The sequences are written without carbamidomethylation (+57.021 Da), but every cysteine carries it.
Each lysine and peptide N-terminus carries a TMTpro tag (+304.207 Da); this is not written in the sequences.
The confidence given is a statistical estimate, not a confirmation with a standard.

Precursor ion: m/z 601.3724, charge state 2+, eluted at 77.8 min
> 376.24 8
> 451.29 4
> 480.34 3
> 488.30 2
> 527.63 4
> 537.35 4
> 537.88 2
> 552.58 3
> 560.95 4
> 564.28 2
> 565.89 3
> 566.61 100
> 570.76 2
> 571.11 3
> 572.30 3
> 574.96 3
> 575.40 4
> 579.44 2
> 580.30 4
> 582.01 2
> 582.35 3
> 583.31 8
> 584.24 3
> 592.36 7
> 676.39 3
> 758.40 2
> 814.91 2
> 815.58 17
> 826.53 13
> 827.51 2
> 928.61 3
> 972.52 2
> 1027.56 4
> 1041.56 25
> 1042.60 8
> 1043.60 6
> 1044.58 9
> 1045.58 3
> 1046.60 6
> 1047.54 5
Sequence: APVWGLVR (90%)
PTMs: only the fixed ones | Formula: C51[13C]7H93N13[15N]2O12 | Monoisotopic mass: 1200.7304 Da | Precursor error: -0.1 ppm | Observed mass: 1200.730 Da | Order not fixed by the main ion series: P2-W4
Marked peaks: 815.58: b5+ | 826.53: y7+ | 376.24: b1+ | 1027.56: b7+ | 928.61: b6+ | 758.40: b4+ | 827.51: y7+ isotope

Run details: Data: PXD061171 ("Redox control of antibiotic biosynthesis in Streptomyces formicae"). The sample is from Streptomyces formicae. Experimental condition: material: whole-cell biomass; medium: SFM agar; time: 5 days growth. The digesting enzyme was trypsin. Instrument: Orbitrap Eclipse (fragmentation by CID). Fragment tolerance: 0.5 m/z.